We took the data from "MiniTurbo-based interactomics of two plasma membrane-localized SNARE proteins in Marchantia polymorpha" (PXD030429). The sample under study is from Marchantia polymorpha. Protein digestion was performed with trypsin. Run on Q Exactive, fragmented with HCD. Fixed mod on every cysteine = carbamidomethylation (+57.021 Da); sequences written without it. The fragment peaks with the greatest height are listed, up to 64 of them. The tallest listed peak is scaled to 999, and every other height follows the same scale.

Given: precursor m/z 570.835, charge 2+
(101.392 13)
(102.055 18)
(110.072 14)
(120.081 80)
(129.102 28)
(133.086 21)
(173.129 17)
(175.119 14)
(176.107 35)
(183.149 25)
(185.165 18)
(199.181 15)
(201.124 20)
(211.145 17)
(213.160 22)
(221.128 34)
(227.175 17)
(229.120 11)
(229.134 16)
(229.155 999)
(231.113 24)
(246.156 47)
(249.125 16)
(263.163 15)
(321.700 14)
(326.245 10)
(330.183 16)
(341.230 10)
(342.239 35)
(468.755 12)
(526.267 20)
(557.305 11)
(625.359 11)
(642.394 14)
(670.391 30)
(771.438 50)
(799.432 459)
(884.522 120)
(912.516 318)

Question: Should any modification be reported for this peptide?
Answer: No reportable modification.

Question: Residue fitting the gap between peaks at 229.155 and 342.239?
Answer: Here the gap is 113.084, a match for leucine or isoleucine (L/I) with its residue mass of 113.084.

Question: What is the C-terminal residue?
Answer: L/I (leucine or isoleucine).

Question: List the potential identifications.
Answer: ALRESIELPL 99%

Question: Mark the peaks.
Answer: y2 at 229.155, y3 at 342.239, b3 at 341.230, b5 at 557.305, b6 at 670.391, b7 at 799.432, b8 at 912.516, y2-H2O at 211.145, a6 at 642.394, a7 at 771.438, a8 at 884.522, int SI-CO at 173.129, int SI at 201.124, imm(E) at 102.055

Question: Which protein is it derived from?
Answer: AAA+ ATPase domain-containing protein (AXG93_2550s1050, A0A176VLC5), residues 198 to 207 (other genes whose proteins hold it: 1).

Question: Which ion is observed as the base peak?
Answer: Peak m/z 229.155 -> y2: the last 2 residues (PL), charge 1+.

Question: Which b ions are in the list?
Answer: b3, b5, b6, b7 and b8.